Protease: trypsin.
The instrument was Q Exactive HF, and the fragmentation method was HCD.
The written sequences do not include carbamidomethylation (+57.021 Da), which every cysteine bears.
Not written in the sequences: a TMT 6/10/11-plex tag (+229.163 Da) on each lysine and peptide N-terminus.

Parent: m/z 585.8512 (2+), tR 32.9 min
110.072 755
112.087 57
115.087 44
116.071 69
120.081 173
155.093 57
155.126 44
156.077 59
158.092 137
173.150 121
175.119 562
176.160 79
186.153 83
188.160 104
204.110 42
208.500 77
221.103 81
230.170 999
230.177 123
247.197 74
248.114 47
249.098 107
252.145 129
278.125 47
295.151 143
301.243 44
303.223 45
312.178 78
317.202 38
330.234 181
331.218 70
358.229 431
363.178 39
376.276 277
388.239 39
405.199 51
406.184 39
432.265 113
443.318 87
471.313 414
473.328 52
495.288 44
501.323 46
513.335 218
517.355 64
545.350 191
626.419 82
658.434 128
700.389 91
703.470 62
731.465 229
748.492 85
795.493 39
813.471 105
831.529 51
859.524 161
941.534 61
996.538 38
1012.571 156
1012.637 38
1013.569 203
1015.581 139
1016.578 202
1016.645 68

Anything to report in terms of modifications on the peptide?
Negative.

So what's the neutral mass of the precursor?
Evaluating 2 × (m/z − 1.00728) gives 1169.688 Da.

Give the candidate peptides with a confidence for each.
QILFQHR
P(correct): 95%

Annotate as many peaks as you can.
175.119 = y1 | 312.178 = y2 | 700.389 = y5 | 813.471 = y6 | 358.229 = b1 | 471.313 = b2 | 731.465 = b4 | 859.524 = b5 | 158.092 = y1-NH3 | 295.151 = y2-NH3 | 330.234 = a1 | 443.318 = a2 | 703.470 = a4 | 831.529 = a5 | 110.072 = immonium H | 112.087 = immonium R-NH3 | 120.081 = immonium F | 230.170 = cleaved tag

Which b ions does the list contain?
b1, b2, b4 and b5.

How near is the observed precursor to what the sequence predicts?
Calculation gives m/z 585.8509, hence an error of +0.5 ppm.

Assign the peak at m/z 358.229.
At m/z 358.229 the ion is b1, which denotes the first residue (Q), charge 1+.

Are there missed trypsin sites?
It has none.